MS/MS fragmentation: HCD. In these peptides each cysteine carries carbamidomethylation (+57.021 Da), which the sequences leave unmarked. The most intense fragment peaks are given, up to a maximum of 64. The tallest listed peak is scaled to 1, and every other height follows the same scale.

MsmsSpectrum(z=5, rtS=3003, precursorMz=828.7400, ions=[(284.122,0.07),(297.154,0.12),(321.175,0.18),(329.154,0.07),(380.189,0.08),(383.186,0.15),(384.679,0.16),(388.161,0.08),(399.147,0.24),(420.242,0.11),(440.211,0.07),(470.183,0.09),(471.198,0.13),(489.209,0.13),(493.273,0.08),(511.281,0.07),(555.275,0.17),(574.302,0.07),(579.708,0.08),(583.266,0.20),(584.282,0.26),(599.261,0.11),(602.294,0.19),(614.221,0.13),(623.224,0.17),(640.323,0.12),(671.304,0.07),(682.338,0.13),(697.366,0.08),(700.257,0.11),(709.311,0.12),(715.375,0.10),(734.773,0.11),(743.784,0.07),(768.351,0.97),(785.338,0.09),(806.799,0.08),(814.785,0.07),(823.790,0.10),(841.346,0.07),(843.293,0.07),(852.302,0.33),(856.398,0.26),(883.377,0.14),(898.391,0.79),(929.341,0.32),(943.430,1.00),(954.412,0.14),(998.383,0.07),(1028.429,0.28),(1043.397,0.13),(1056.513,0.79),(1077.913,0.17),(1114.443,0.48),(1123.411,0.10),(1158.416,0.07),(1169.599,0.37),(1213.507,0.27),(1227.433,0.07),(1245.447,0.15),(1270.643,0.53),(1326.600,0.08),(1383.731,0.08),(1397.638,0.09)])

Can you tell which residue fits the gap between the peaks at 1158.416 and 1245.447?
The interval measures 87.031 and matches serine (S), residue mass 87.032.

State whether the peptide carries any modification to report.
No modifications to list.

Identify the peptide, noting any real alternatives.
1) RGDGWHCECSPGSCGPGLDCVPEGDALVCADPCQAHR, probability 99%

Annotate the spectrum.
int PEG = 284.12 | b3 = 329.15 | y6++ = 384.68 | int PEGD = 399.15 | int PEGDA = 470.18 | b9++ = 579.71 | int PEGDAL = 583.27 | y16+++ = 599.26 | b10-H2O++ = 614.22 | b10++ = 623.22 | y5 = 671.30 | b12++ = 700.26 | b6 = 709.31 | b13-H2O++ = 734.77 | b13++ = 743.78 | y6 = 768.35 | y14++ = 785.34 | b14-H2O++ = 814.79 | b14++ = 823.79 | y15-NH3++ = 841.35 | b15-H2O++ = 843.29 | b15++ = 852.30 | y7 = 883.38 | y16++ = 898.39 | b17++ = 929.34 | y8 = 954.41 | b8 = 998.38 | b19++ = 1043.40 | y9 = 1114.44 | b20++ = 1123.41 | b9 = 1158.42 | y10 = 1213.51 | b10-H2O = 1227.43 | b10 = 1245.45 | y11 = 1326.60 | y12 = 1397.64

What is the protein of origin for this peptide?
Uromodulin (UMOD, P07911), residues 142 to 178.

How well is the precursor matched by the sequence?
The computed m/z is 828.7404; the error is therefore -0.5 ppm.

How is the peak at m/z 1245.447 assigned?
m/z 1245.447 corresponds to b10, i.e. the first 10 residues (RGDGWHCECS), charge 1+.

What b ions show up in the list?
b3, b6, b8, b9, b10, b12, b13, b14, b15, b17, b19 and b20.